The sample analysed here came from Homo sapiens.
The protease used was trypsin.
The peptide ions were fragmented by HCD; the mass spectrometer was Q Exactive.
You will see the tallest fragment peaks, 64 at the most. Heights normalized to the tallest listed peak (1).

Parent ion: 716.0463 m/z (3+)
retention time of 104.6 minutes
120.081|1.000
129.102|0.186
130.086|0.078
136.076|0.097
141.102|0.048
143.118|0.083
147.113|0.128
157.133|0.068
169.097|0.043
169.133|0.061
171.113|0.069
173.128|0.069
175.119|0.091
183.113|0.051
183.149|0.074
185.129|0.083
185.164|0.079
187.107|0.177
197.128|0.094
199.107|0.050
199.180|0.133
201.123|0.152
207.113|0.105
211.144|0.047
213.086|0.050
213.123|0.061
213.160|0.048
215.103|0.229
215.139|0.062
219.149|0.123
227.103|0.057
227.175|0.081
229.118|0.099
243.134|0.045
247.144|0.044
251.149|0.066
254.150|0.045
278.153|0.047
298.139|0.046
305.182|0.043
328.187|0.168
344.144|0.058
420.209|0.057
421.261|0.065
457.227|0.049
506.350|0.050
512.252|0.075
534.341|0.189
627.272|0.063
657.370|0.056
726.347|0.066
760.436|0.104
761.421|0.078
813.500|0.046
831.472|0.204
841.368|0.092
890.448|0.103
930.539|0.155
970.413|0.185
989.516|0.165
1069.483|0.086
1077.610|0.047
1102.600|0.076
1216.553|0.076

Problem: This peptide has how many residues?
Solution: 19 residues in total.

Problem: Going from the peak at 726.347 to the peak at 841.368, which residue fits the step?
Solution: The two peaks differ by 115.021; this matches aspartate (D), residue mass 115.027.

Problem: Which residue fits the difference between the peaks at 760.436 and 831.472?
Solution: A difference of 71.036 is observed; it matches alanine (A), residue mass 71.037.

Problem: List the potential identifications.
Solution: LHLGIPEAVFVEDVDSFMK
How sure: fairly high

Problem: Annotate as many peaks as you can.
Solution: y_1 (147.11); y_2 (278.15); y_4 (512.25); y_5 (627.27); y_6 (726.35); y_7 (841.37); y_8 (970.41); y_9 (1069.48); y_10 (1216.55); b_2 (251.15); b_4 (421.26); b_5 (534.34); b_7 (760.44); b_8 (831.47); b_9 (930.54); b_10 (1077.61); y_1-H2O (129.10); y_1-NH3 (130.09); a_5 (506.35); int LG-CO (143.12); int LG (171.11); int IP-CO (183.15); int DV-CO (187.11); int PE-CO (199.11); int VE-CO (201.12); int IP (211.14); int DV (215.10); int VF-CO (219.15); int PE (227.10); int VE (229.12); int VF (247.14); int PEA (298.14); int VED (344.14); imm F (120.08)

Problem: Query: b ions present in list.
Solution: b2, b4, b5, b7, b8, b9 and b10.

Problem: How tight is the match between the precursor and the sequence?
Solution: theoretical_mz=716.0345; error=+16.5 ppm.